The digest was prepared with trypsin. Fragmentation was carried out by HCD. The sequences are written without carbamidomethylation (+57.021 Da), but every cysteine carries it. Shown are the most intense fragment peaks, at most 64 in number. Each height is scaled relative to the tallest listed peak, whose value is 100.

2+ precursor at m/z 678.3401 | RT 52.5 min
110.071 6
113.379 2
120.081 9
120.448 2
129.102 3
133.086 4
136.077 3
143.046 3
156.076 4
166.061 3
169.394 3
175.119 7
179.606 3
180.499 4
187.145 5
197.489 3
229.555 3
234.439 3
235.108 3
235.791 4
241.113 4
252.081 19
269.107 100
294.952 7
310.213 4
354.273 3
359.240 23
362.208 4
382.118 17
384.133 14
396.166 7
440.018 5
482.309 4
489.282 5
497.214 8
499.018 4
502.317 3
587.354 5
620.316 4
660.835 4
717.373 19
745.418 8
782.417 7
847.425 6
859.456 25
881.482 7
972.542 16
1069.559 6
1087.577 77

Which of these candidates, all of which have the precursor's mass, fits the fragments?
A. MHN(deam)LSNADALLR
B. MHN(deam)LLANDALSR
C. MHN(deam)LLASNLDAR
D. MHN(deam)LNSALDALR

D (MHN(deam)LNSALDALR).

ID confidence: 99%
Peaks accounted for: {"imm(H)": 110.071, "y(1)": 175.119, "a(2)": 241.113, "b(2)": 269.107, "y(3)": 359.240, "b(3)": 384.133, "b(4)": 497.214, "y(5)": 587.354, "y(7)": 745.418, "y(8)": 859.456, "y(9)": 972.542, "y(10)-H2O": 1069.559, "y(10)": 1087.577}